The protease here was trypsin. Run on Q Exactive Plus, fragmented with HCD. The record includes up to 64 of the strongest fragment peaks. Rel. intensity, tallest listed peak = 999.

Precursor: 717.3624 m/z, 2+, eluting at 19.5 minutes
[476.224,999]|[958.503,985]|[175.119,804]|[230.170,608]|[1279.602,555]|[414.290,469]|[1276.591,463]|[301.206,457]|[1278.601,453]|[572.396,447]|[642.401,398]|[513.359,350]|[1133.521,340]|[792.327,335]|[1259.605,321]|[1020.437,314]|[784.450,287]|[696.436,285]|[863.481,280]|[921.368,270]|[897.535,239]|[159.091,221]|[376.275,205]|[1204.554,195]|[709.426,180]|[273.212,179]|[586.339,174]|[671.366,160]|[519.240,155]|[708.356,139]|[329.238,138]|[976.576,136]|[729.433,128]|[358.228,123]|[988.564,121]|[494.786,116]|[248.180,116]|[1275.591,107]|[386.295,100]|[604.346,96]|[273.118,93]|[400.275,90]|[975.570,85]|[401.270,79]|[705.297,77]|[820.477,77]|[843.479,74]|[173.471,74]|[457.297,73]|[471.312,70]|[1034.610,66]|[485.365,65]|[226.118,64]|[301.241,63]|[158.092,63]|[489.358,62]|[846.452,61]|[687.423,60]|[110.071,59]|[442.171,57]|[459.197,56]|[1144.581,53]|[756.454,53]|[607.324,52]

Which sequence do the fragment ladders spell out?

The precursor appears at m/z 717.3624 with charge 2+; its neutral mass is 1432.710 Da.

y ladder, starting at 19.018 for water plus a proton, read from the C-terminus:
y1 175.119: +156.101 = R
y3 476.224: +301.105 = a gap consistent with D + W
y? 705.297: +229.073 = a gap consistent with D + N
y? 792.327: +87.030 = S
y? 921.368: +129.041 = E
y? 1020.437: +99.069 = V
y? 1133.521: +113.084 = L/I
Last y ion to MH+: 300.20 = A with the terminal +229.16

Beginning at a proton (1.007), read the b ions from the N-terminus:
b1 301.206: +300.199 = A with the terminal +229.16
b2 414.290: +113.084 = L/I
b3 513.359: +99.069 = V
b4 642.401: +129.042 = E
b5 729.433: +87.032 = S
b? 843.479: +114.046 = tentatively N, or G + G
b? 958.503: +115.024 = D
b? 1144.581: +186.078 = W
b? 1259.605: +115.024 = D
The last b ion falls 156.10 short of MH+ minus water, which corresponds to R

The steps fix (+229.16)-ALVES{114.046}DWDR, where a mass stands for residues that they leave open. Any L could be I.

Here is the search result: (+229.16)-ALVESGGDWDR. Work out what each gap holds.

Gap 114.046 -> GG (114.043)
The peptide's calculated mass is 1432.715 Da.

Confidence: 0.99
Peak labels:
476.224: y3+
958.503: b8+
175.119: y1+
230.170: whole tag
414.290: b2+
301.206: b1+
642.401: b4+
513.359: b3+
1133.521: y10+
792.327: y7+
1259.605: b10+
1020.437: y9+
921.368: y8+
159.091: imm. W
273.212: a1+
708.356: parent-H2O++
729.433: b5+
386.295: a2+
273.118: y2-NH3+
705.297: y6+
843.479: b7+
485.365: a3+
158.092: y1-NH3+
459.197: y3-NH3+
1144.581: b9+